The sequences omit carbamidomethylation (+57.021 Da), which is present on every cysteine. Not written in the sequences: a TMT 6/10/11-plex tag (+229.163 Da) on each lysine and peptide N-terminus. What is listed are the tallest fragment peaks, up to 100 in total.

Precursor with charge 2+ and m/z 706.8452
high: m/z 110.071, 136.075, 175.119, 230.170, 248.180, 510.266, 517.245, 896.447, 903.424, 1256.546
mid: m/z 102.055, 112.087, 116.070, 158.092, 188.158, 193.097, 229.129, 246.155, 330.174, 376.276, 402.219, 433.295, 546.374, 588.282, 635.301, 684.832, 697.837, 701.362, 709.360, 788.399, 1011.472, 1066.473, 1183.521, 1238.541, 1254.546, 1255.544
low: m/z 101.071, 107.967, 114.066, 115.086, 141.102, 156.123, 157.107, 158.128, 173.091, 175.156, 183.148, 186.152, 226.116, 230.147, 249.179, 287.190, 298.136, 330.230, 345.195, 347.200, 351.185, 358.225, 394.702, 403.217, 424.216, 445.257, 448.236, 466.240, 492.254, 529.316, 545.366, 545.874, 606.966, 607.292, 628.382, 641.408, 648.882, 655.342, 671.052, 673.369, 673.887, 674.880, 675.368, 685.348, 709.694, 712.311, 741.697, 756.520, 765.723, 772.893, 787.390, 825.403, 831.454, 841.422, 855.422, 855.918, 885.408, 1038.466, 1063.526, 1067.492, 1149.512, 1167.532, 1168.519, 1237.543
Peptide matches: {"GDDALSDYTAR": "almost certain, 99%"}
Mods: only the fixed ones | Formula: C56[13C]4H94N15[15N]O23 | Calculated monoisotopic mass: 1411.6782 Da | Explained intensity: 58% | Neutral mass: 1411.676 Da | Order not shown by the fragments: none
Interpreted peaks: 112.087 Imm-R-NH3, 136.075 Imm-Y, 157.107 y1-H2O, 158.092 y1-NH3, 173.091 TA internal, 175.119 y1, 229.129 y2-NH3, 230.170 whole tag, 246.155 y2, 287.190 b1, 330.174 y3-NH3, 347.200 y3, 402.219 b2, 492.254 y4-H2O, 510.266 y4, 517.245 b3, 588.282 b4, 673.369 a5, 697.837 prec-H2O(2+), 701.362 b5, 788.399 b6, 825.403 y7, 885.408 b7-H2O, 896.447 y8, 903.424 b7, 1011.472 y9, 1066.473 b8, 1149.512 b9-H2O, 1167.532 b9

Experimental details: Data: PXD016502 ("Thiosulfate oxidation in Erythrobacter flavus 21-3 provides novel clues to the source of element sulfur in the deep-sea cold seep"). The sample derives from Qipengyuania flava. The proteins were cleaved with trypsin. MS/MS on Q Exactive Plus, fragmentation by HCD.